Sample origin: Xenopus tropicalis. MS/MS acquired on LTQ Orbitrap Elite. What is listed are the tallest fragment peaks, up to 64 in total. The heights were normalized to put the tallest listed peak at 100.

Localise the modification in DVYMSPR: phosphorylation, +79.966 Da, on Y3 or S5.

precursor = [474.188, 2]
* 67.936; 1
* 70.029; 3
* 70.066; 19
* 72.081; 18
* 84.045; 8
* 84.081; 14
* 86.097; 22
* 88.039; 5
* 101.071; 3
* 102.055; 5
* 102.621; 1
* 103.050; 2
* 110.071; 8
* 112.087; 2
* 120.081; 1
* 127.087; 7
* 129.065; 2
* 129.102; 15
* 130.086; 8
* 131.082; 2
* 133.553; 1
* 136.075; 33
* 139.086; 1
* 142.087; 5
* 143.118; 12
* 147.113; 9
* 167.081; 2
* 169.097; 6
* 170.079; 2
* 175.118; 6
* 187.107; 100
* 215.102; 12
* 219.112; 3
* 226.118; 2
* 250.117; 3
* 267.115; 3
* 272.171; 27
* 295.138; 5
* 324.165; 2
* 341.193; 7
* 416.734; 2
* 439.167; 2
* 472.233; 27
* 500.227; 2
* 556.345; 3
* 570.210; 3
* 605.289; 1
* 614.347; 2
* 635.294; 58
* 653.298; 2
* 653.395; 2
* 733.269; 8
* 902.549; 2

S5, not Y3, is consistent with y3 at 439.167 and y4 at 570.210. The modification resides on S5; written in full, DVYMS(ph)PR.

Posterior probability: 99%
Fragment matches:
| m/z | ion |
|---|---|
| 70.066 | imm P |
| 72.081 | imm V |
| 88.039 | a1 |
| 112.087 | imm R-NH3 |
| 136.075 | imm Y |
| 175.118 | y1 |
| 187.107 | a2 |
| 215.102 | b2 |
| 272.171 | y2 |
| 341.193 | y3-H3PO4 |
| 439.167 | y3 |
| 472.233 | y4-H3PO4 |
| 570.210 | y4 |
| 635.294 | y5-H3PO4 |
| 733.269 | y5 |